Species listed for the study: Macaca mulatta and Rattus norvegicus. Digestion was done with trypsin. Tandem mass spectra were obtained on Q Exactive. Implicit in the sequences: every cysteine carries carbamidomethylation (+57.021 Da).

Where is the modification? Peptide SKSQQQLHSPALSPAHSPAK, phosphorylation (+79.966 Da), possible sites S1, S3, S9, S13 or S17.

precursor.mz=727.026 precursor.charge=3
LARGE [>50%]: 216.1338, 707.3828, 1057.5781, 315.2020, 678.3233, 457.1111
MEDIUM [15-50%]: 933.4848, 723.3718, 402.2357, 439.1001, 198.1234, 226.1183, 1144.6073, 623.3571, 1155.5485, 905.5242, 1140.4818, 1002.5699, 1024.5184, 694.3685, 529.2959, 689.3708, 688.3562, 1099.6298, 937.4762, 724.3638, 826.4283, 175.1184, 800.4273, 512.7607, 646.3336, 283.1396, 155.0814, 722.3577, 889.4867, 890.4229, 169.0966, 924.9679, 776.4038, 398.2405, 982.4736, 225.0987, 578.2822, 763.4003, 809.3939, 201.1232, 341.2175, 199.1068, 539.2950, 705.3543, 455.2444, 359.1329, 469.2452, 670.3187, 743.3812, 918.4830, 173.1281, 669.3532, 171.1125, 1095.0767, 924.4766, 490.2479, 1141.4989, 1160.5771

Ion evidence (b9++ at 512.7607, b9 at 1024.5184 and y11 at 1155.5485) fits S13, not S9. Judged by y4 at 402.2357, y5 at 539.2950 and y7 at 707.3828, the fit is to S13 and not to S17. Take b8 at 937.4762, b9 at 1024.5184 and y11 at 1155.5485: this evidence fits S13 and not S3. Site = S13; peptide = SKSQQQLHSPALS[Phospho]PAHSPAK.

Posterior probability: 0.99
Ion assignments:
- 169.0966: internal-PA
- 198.1234: b2-H2O
- 199.1068: b2-NH3
- 201.1232: y2-NH3
- 216.1338: b2
- 225.0987: internal-HS
- 315.2020: y3
- 402.2357: y4
- 469.2452: b8++
- 512.7607: b9++
- 529.2959: y11-H3PO4++
- 539.2950: y5
- 578.2822: y11++
- 670.3187: b6-NH3
- 689.3708: y7-H2O
- 694.3685: parent-H3PO4+++
- 707.3828: y7
- 776.4038: y8-H3PO4
- 800.4273: b7
- 889.4867: y9-H3PO4
- 933.4848: y18-H3PO4++
- 937.4762: b8
- 982.4736: y18++
- 1024.5184: b9
- 1057.5781: y11-H3PO4
- 1144.6073: y12-H3PO4
- 1155.5485: y11